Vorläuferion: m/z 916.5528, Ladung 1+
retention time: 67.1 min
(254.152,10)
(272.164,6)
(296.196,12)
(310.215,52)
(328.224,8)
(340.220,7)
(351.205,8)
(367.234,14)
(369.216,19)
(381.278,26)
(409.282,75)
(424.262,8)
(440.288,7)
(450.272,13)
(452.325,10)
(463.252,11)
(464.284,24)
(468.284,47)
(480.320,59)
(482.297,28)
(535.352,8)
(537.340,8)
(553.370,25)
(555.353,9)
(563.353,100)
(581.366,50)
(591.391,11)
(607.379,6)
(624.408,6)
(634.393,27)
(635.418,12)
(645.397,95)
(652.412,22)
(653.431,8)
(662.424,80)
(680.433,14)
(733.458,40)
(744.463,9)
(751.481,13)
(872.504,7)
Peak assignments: 272.164 b3, 296.196 int(VPV), 310.215 int(PVI), 351.205 b4-H2O, 369.216 b4, 409.282 int(VPVI), 440.288 a5, 450.272 b5-H2O, 468.284 b5, 480.320 int(PVIVA), 553.370 a6, 563.353 b6-H2O, 581.366 b6, 645.397 y6, 662.424 b7-H2O, 680.433 b7, 733.458 b8-H2O, 744.463 y7, 751.481 b8
Call: ATVPVIVAF
Match probability: 99%
Other candidates: -
Modifications: none
Chemical formula: C45H73N9O11
Precursor error: +2.8 ppm
Explained intensity: 73%
Bonds covered: 7 of 8
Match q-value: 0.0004
Taxon: Homo sapiens

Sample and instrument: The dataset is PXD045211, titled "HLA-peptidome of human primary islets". The sample under study is from Homo sapiens. Recorded for this sample: material: pancreatic islets; clinical group: non-diabetic donor; treatment: none (untreated); extract: HLA class I-bound peptides (W6/32 immunoprecipitation). Prep note: protease digestion skipped. Analysis was carried out on timsTOF SCP.